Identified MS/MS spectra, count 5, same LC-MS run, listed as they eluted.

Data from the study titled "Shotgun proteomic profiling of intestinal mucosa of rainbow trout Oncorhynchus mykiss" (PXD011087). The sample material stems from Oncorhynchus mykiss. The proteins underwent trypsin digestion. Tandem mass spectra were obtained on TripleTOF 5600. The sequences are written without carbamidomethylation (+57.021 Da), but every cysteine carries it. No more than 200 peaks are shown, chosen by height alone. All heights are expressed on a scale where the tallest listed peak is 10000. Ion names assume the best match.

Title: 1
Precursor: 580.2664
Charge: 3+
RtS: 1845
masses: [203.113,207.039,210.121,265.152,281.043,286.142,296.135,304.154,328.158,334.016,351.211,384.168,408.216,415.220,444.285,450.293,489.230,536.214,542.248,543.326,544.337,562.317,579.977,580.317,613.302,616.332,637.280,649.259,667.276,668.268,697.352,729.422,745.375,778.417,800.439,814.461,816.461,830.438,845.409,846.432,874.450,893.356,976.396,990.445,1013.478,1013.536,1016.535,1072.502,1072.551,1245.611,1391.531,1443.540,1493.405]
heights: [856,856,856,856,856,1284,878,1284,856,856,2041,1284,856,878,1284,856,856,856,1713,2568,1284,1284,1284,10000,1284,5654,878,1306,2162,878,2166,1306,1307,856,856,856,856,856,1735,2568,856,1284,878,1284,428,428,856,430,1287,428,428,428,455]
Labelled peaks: 444.285 = y(4); 616.332 = y(6) +GD; 745.375 = y(7) +E; 846.432 = y(8) +T; 1072.502 = y(10) +PE; 296.135 = b(3) +HTG; 893.356 = b(8); 649.259 = b(6)-H2O; 976.396 = b(9)-H2O
Peptide call: HTGPNCPETEGDGLVR
Posterior probability: 90%
Other possibilities: none close
Error: +1.9 ppm; Intensity explained: 22%; Backbone bonds with an ion: 6 of 15

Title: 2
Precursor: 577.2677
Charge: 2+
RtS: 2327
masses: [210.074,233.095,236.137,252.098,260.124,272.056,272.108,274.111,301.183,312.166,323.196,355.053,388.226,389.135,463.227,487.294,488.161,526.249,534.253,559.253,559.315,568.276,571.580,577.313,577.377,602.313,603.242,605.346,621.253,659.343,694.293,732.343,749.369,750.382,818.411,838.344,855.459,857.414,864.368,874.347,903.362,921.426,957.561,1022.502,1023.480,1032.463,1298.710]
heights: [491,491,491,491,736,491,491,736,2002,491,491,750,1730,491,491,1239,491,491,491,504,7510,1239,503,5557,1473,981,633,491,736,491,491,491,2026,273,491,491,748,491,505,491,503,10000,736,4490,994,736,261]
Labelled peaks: 301.183 = y(3) +GPK; 388.226 = y(4) +S; 487.294 = y(5) +V; 602.313 = y(6) +D; 749.369 = y(7) +F; 921.426 = y(9) +GD; 233.095 = b(2) +MT; 732.343 = y(7)-NH3; 272.108 = b(3)-H2O
Peptide call: MTGDFDVSGPK
Posterior probability: 90%
Other possibilities: none close
Error: +7.6 ppm; Intensity explained: 34%; Backbone bonds with an ion: 6 of 10

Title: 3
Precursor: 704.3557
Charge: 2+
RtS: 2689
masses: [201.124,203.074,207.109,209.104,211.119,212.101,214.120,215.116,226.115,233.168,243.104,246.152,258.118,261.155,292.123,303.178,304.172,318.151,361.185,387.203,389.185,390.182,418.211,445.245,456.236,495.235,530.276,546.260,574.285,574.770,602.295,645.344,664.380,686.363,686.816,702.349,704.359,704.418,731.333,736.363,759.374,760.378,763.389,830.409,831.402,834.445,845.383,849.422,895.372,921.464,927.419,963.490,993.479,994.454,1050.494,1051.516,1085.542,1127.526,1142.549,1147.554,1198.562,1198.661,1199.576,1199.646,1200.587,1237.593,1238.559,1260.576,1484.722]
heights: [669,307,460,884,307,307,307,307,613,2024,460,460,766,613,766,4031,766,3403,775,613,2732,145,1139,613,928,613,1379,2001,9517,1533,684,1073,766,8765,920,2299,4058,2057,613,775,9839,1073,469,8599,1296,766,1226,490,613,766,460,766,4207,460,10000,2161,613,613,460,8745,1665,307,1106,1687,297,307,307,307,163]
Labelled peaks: 246.152 = y(2) +AR; 303.178 = y(3) +G; 418.211 = y(4) +D; 546.260 = y(5) +Q; 645.344 = y(6) +V; 702.349 = y(7) +G; 759.374 = y(8) +G; 830.409 = y(9) +A; 993.479 = y(10) +Y; 1050.494 = y(11) +G; 1147.554 = y(12) +P; 574.285 = y(12)++; 261.155 = b(2) +FL; 763.389 = b(8); 233.168 = a(2); 704.359 = parent++; 214.120 = int. GGV; 389.185 = int. PGYA; 760.378 = y(8) 13C
Peptide call: FLPGYAGGVQDGAR
Posterior probability: 99%
Other possibilities: none close
Error: +1.8 ppm; Intensity explained: 60%; Backbone bonds with an ion: 11 of 13

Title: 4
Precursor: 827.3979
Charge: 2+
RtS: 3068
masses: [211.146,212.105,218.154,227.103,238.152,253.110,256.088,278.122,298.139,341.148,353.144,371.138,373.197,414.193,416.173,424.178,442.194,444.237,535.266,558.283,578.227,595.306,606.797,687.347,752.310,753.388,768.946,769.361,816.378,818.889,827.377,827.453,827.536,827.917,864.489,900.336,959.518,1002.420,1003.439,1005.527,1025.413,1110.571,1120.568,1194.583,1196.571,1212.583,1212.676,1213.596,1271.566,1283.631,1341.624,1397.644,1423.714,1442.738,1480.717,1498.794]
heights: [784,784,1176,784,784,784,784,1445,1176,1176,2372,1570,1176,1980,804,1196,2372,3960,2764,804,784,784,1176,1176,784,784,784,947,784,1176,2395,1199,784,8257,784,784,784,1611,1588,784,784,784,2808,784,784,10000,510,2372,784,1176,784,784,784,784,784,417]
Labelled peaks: 218.154 = y(2) +AK; 444.237 = y(4) +PE; 558.283 = y(5) +N; 816.378 = y(7) +EE; 1212.583 = y(10) +PLW; 606.797 = y(10)++; 1283.631 = y(11) +A; 442.194 = b(5); 1194.583 = y(10)-H2O; 353.144 = b(4)-H2O; 424.178 = b(5)-H2O; 818.889 = parent-NH3++; 212.105 = int. NP; 227.103 = int. PE; 298.139 = int. PEA; 341.148 = int. ENP; 1213.596 = y(10) 13C
Peptide call: DPTGAPLWEENPEAK
Posterior probability: 90%
Other possibilities: none close
Error: +7.9 ppm; Intensity explained: 41%; Backbone bonds with an ion: 6 of 14

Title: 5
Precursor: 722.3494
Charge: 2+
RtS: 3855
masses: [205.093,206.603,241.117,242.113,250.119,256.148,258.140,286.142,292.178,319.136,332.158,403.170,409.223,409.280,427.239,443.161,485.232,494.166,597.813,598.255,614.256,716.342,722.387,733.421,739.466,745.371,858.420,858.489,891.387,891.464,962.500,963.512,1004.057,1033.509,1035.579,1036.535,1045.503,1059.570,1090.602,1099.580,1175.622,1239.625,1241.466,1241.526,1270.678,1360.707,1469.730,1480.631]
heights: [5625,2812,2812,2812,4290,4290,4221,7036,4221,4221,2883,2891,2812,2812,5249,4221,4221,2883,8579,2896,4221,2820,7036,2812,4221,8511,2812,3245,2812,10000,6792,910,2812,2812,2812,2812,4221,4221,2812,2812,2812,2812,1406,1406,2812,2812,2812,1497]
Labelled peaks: 891.464 = y(8); 962.500 = y(9) +A; 1239.625 = y(11) +NY; 205.093 = b(2) +GF; 319.136 = b(3) +N
Peptide call: GFNYATCLEGALK
Posterior probability: 90%
Other possibilities: none close
Error: -1.5 ppm; Intensity explained: 16%; Backbone bonds with an ion: 4 of 12